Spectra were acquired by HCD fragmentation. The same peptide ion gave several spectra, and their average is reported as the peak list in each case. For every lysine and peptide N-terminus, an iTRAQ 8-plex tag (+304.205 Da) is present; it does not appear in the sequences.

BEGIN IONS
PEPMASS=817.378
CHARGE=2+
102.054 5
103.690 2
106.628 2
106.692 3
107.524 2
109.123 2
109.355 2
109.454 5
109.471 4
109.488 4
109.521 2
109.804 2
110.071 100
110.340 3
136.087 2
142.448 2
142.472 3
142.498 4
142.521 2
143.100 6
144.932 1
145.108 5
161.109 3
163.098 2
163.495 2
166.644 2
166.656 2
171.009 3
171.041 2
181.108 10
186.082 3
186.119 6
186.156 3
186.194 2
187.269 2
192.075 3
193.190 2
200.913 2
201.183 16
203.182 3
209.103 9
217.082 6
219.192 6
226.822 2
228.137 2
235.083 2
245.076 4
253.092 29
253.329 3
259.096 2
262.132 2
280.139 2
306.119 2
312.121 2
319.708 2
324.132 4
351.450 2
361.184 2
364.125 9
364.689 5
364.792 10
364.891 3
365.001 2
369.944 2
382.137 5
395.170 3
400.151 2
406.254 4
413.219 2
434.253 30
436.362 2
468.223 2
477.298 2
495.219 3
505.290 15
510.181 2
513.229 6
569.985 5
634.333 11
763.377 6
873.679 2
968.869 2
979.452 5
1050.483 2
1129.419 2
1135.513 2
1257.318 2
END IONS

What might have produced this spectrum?
EAEETDAAHDEL, 0.99

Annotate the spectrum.
102.054 → E immonium
110.071 → H immonium
181.108 → int. AH-CO
209.103 → int. AH
217.082 → int. TD
245.076 → int. DE
253.092 → int. HD
259.096 → int. EE
280.139 → int. AAH
324.132 → int. AHD
364.125 → int. HDE-H2O
382.137 → int. HDE
395.170 → int. DAAH
406.254 → a1
434.253 → b1
477.298 → a2
495.219 → y4-H2O
505.290 → b2
513.229 → y4
634.333 → b3
763.377 → b4
979.452 → b6
1050.483 → b7

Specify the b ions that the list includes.
b1, b2, b3, b4, b6 and b7.

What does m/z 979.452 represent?
The peak at m/z 979.452 comes from b6, that is, the first 6 residues (EAEETD), charge 1+.

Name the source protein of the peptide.
Calreticulin-1 (CRT1, O04151), residues 414 to 425.